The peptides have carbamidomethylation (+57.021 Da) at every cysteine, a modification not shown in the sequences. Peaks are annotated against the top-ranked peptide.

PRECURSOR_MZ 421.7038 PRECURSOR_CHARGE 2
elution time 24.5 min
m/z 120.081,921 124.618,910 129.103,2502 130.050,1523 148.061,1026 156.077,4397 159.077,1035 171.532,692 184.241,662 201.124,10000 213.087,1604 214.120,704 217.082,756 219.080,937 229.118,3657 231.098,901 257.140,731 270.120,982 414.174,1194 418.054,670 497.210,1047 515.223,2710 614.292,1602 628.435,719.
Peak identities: y1 +H (156.077), y2 +N (270.120), y4 +GS (414.174), y5 +T (515.223), y6 +V (614.292), b2 +DL (229.118), y5-H2O (497.210), a2 (201.124), internal TG (159.077)
Matches:
- DLVTGSNH: near certain, 99%
Molecular formula: C34H55N11O14; Monoisotopic mass: 841.3930 Da; Intensity explained: 64%; Cleavages seen: 5 of 7; Neutral mass: 841.393 Da

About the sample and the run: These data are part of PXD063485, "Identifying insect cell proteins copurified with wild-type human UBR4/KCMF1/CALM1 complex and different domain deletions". Source species: Trichoplusia ni. Experimental condition: strain: High Five cells; material: purified recombinant human UBR4/KCMF1/CALM1 complex with copurified insect proteins; extract: HisTrap affinity and size-exclusion purification. Protease for the digest: Asp-N. Mass spectrometer: Orbitrap Exploris 480. Fragmentation method: HCD.